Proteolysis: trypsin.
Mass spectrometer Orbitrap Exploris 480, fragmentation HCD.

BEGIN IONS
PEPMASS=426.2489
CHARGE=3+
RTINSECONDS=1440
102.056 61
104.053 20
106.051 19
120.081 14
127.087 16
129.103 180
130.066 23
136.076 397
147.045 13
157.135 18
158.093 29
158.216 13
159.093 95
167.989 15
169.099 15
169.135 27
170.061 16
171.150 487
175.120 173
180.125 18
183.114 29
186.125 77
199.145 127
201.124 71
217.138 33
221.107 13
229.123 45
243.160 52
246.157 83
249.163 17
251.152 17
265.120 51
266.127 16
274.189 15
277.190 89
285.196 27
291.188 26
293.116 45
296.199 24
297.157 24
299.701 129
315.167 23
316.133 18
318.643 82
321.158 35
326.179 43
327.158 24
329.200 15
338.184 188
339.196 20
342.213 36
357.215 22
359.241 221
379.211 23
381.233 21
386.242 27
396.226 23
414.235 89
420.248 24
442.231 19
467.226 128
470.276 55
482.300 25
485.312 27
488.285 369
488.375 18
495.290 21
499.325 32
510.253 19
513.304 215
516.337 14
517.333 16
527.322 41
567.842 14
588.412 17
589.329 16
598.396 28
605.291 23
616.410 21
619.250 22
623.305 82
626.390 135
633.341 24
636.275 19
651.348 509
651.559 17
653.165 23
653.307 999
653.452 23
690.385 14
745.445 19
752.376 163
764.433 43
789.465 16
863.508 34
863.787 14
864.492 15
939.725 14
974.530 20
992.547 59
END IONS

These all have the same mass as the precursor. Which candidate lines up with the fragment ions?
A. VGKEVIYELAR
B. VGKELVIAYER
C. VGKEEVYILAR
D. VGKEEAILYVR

Option A, VGKEVIYELAR. In terms of matched b and y ions, the counts are 15 for A, 11 for B, 9 for C and 7 for D.

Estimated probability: 0.99
Marked peaks:
102.056	E immonium
129.103	a2
136.076	Y immonium
158.093	y1-NH3
175.120	y1
180.125	y3^2
186.125	internal-GK
246.157	y2
265.120	internal-YE-CO
285.196	b3
293.116	internal-YE
297.157	internal-GKE-H2O
315.167	internal-GKE
326.179	y5^2
342.213	y3-NH3
357.215	internal-KEV
359.241	y3
386.242	a4
396.226	b4-H2O
414.235	b4
420.248	parent-H2O^3
470.276	y4-H2O
485.312	a5
488.285	y4
495.290	b5-H2O
513.304	b5
589.329	y10^2
598.396	a6
626.390	b6
633.341	y5-H2O
651.348	y5
764.433	y6
863.508	y7
974.530	y8-H2O
992.547	y8